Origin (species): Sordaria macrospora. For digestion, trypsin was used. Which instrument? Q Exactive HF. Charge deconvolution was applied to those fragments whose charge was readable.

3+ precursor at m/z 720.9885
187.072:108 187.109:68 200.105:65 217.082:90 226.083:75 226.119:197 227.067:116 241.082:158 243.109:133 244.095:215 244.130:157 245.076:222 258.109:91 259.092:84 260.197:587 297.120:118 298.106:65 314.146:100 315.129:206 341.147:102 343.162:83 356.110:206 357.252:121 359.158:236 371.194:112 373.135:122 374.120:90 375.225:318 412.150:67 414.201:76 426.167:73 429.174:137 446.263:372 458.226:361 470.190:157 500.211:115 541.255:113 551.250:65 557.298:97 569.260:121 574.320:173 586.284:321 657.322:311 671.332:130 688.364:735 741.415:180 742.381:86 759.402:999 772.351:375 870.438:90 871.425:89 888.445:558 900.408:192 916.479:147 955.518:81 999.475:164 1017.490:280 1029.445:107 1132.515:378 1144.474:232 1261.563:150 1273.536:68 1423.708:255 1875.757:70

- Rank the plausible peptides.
  DKDVQADQEDEEANQADIK (99%)

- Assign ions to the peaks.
  260.197 -> y2+, 375.225 -> y3+, 446.263 -> y4+, 574.320 -> y5+, 688.364 -> y6+, 759.402 -> y7+, 888.445 -> y8+, 1017.490 -> y9+, 1132.515 -> y10+, 1261.563 -> y11+, 244.130 -> b2+, 359.158 -> b3+, 458.226 -> b4+, 586.284 -> b5+, 657.322 -> b6+, 772.351 -> b7+, 900.408 -> b8+, 1029.445 -> b9+, 1144.474 -> b10+, 557.298 -> y5-NH3+, 671.332 -> y6-NH3+, 742.381 -> y7-NH3+, 870.438 -> y8-H2O+, 871.425 -> y8-NH3+, 999.475 -> y9-H2O+, 226.119 -> b2-H2O+, 341.147 -> b3-H2O+, 569.260 -> b5-NH3+, 187.072 -> internal AD, 200.105 -> internal QA, 217.082 -> internal ED-CO, 227.067 -> internal ED-H2O, 241.082 -> internal EE-H2O, 243.109 -> internal NQ, 244.095 -> internal DQ, 245.076 -> internal ED, 258.109 -> internal QE, 259.092 -> internal EE, 314.146 -> internal ANQ, 315.129 -> internal QAD, 343.162 -> internal DVQ, 356.110 -> internal EDE-H2O, 373.135 -> internal DQE, 374.120 -> internal EDE, 414.201 -> internal DVQA, 429.174 -> internal NQAD

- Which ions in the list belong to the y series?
  y2, y3, y4, y5, y6, y7, y8, y9, y10 and y11.